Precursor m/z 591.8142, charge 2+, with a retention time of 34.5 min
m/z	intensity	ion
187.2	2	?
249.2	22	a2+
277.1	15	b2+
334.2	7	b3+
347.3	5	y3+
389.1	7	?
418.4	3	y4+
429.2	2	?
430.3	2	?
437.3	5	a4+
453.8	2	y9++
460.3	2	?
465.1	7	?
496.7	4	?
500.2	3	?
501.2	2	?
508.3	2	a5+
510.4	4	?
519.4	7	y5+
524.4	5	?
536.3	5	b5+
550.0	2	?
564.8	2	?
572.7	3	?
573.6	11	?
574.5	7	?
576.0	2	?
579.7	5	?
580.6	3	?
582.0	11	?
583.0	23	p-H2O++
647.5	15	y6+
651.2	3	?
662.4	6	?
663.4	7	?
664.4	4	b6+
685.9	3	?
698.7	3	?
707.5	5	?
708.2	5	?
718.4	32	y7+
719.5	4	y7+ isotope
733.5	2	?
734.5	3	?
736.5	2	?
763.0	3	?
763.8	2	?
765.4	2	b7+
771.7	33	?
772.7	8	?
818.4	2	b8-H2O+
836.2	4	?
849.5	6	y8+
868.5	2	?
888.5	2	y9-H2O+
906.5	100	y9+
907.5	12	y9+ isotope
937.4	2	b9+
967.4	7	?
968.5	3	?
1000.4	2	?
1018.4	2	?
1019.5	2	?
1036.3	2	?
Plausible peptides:
  YLGMAQTATVK [99%]
Modifications: none; Share of listed intensity explained: 59%; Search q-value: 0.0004

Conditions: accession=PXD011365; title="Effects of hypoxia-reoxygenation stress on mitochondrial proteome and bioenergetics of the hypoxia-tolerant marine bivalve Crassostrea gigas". The sample was sourced from Magallana gigas. Conditions of this sample: material: gill mitochondria. Proteins were proteolysed with trypsin. Acquired with CID fragmentation. Fragments were measured at unit resolution, so match them within 0.5 m/z.